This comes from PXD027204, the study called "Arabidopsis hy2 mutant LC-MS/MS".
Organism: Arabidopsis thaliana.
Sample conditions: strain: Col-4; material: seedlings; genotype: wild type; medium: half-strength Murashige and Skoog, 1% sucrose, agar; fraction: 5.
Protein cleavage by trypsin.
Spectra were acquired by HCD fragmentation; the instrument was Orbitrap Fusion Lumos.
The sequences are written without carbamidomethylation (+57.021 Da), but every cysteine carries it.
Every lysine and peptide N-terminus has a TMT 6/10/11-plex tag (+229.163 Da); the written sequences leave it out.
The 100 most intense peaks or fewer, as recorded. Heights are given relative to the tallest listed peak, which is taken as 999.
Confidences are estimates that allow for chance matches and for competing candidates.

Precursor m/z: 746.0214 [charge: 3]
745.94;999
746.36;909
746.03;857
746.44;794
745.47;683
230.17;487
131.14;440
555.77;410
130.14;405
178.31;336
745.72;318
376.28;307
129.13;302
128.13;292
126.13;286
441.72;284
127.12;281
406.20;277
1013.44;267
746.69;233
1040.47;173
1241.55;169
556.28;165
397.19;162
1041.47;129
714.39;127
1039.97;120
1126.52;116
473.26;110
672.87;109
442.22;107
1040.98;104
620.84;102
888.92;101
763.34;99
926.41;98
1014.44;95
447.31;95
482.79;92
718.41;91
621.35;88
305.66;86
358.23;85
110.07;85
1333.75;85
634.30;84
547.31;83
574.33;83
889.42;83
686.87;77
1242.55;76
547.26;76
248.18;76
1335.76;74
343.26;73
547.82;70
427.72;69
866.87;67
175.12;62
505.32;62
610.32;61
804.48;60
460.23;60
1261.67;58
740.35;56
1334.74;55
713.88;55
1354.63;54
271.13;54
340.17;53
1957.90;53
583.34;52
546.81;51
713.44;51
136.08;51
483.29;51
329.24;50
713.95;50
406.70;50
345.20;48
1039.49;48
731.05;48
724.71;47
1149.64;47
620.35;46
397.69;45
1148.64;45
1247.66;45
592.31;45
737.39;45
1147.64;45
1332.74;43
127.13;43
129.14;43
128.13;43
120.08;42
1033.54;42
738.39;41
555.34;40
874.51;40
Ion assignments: 175.12: y1 +R, 634.30: y6, 763.34: y7 +E, 926.41: y8 +Y, 1013.44: y9 +S, 1126.52: y10 +I, 1241.55: y11 +D, 1354.63: y12 +L, 358.23: b2 +AG, 473.26: b3 +D, 610.32: b4 +H, 305.66: b4++, 406.20: b6++ +SN, 441.72: b7++ +A, 555.77: b9++ +LD, 592.31: b4-H2O, 340.17: b5-H2O++, 397.19: b6-H2O++, 547.26: b9-NH3++, 740.35: p-NH3+++, 746.03: p+++, 110.07: imm. H, 136.08: imm. Y, 230.17: intact tag, 126.13: reporter, 127.12: reporter, 127.13: reporter, 128.13: reporter, 128.13: reporter, 129.13: reporter, 129.14: reporter, 130.14: reporter, 131.14: reporter, 397.69: b6-H2O++ iso1, 406.70: b6++ iso1, 442.22: b7++ iso1, 556.28: b9++ iso1, 746.36: p+++ iso1, 746.69: p+++ iso2, 1014.44: y9 iso1, 1242.55: y11 iso1
Match: AGDHSNALDISYEMEAAGR
Confidence: very strong
Molecular formula: C90[13C]4H147N26[15N]O34S | Mass error: -0.2 ppm | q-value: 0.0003 | Precursor neutral mass: 2235.042 Da